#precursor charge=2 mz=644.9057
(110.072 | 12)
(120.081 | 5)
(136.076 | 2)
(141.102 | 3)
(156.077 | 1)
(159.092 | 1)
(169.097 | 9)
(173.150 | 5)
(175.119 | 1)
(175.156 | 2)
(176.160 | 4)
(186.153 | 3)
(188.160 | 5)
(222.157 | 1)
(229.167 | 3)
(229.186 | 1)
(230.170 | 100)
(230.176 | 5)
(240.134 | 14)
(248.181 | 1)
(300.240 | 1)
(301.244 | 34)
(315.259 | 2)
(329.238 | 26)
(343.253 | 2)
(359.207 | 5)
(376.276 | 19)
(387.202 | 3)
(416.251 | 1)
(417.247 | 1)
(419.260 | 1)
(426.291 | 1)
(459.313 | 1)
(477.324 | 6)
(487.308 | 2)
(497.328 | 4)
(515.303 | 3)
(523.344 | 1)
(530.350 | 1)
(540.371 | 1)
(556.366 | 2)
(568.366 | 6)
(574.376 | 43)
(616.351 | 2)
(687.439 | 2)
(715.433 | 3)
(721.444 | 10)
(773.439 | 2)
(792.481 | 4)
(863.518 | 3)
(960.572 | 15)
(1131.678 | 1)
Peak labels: y1 +K[+229.1629] = 376.276; y2 +T = 477.324; y3 +P = 574.376; y4 +F = 721.444; y5 +A = 792.481; y6 +A = 863.518; y7 +P = 960.572; b1 +[+229.1629]-V = 329.238; b2 +P = 426.291; b3 +A = 497.328; b4 +A = 568.366; b5 +F = 715.433; y2-H2O = 459.313; y3-H2O = 556.366; a1 = 301.244; a4 = 540.371; a5 = 687.439; internal PA-CO = 141.102; internal PA = 169.097; internal PAA = 240.134; internal PAAF = 387.202; imm. F = 120.081; whole tag = 230.170
Ranked matches: {"[+229.1629]-VPAAFPTK[+229.1629]": "confident, 99%"}
Modified residues: a TMT 6/10/11-plex tag on the N-terminus and a TMT 6/10/11-plex tag on K8 | Precursor mass error: +0.9 ppm | Cleavages seen: 7 of 7 | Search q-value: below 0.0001 | Protein match: Protein FAM83H (FAM83H, Q6ZRV2) | Position in protein: 632-639

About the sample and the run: The analysed material came from Homo sapiens. Sample details: run type: fraction series; material: cells; fraction: 7. The sample was digested using trypsin. How were the spectra acquired? On Q Exactive HF, using HCD.